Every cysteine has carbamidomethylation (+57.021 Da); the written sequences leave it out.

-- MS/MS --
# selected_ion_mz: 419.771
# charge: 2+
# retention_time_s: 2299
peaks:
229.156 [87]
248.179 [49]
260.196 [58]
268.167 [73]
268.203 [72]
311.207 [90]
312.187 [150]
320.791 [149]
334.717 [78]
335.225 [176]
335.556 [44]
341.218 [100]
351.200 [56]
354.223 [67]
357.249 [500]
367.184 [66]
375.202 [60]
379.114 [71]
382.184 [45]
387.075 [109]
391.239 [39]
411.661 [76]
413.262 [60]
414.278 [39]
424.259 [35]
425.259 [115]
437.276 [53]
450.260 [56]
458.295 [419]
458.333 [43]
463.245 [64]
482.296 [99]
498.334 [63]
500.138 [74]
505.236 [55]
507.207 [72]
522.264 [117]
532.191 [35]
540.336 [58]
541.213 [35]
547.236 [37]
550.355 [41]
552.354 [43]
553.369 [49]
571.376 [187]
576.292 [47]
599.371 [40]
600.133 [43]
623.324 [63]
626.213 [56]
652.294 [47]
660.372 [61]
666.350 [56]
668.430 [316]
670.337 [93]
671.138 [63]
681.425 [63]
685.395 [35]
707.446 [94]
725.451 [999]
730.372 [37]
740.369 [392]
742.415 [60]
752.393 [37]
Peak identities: y7 at 725.451 | y3 at 357.249 | y4 at 458.295 | y6 at 668.430 | y5 at 571.376 | b5 at 482.296 | y7-H2O at 707.446 | y6(2+) at 334.717 | b3 at 268.167 | y7-H2O(2+) at 354.223 | y2 at 260.196 | y5-H2O at 553.369
ID: IGPITPLK
Estimated confidence: confident
Modified residues: none; Formula: C40H71N9O10; Theoretical neutral mass: 837.5324 Da; Share of listed intensity explained: 44%; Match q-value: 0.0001; Protein: Bleomycin hydrolase (BLMH, A0AAA9S1Z8); Location: 258-265; Organism: Bos taurus; Residues the ladder does not order: L7-K8

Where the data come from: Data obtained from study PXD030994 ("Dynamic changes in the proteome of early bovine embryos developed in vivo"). The sample originates from Bos taurus. Sample details: strain: Holstein (donor dams); material: pooled embryos; setting: developed in vivo; time: 8-12 cell stage. The proteins underwent trypsin digestion. Mass spectrometer: timsTOF Pro.